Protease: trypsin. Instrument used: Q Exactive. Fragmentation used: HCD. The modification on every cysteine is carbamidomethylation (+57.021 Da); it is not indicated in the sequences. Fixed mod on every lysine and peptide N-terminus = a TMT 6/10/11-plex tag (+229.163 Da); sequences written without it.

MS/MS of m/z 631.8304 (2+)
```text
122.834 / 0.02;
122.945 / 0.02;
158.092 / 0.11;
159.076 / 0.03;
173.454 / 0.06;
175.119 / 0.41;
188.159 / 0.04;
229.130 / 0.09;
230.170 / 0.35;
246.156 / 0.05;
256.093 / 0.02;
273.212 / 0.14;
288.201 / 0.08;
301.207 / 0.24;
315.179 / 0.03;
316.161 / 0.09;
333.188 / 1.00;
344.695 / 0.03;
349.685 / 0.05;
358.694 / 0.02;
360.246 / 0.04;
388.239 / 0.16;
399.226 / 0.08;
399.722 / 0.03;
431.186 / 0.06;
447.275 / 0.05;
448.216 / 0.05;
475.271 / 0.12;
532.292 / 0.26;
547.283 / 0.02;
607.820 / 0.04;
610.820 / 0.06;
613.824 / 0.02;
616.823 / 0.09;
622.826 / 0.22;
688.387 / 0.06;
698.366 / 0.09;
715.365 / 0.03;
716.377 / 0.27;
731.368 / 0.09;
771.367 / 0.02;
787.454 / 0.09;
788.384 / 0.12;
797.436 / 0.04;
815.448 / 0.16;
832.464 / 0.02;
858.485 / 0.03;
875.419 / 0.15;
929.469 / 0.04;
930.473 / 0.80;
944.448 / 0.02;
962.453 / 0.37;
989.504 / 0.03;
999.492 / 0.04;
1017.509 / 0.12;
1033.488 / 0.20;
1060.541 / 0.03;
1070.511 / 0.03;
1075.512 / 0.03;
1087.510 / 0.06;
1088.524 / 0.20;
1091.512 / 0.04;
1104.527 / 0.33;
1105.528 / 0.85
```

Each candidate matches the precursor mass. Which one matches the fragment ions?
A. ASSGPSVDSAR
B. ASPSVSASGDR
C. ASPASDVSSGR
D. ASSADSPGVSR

A; ASSGPSVDSAR. Count the b and y ions that match: 17 for A, 6 for B, 6 for C and 8 for D.

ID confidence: 99%
Peaks accounted for: y1-NH3 (158.092), internal-SA (159.076), y1 (175.119), y2-NH3 (229.130), tag ion (230.170), y2 (246.156), a1 (273.212), b1 (301.207), y3-H2O (315.179), y3-NH3 (316.161), y3 (333.188), a2 (360.246), b2 (388.239), y4-NH3 (431.186), a3 (447.275), y4 (448.216), b3 (475.271), b4 (532.292), y5 (547.283), precursor-H2O²⁺ (622.826), a6 (688.387), b6-H2O (698.366), b6 (716.377), y7 (731.368), y8-NH3 (771.367), a7 (787.454), y8 (788.384), b7-H2O (797.436), b7 (815.448), y9 (875.419), b8 (930.473), y10-H2O (944.448), y10 (962.453), a9 (989.504), b9-H2O (999.492), b9 (1017.509)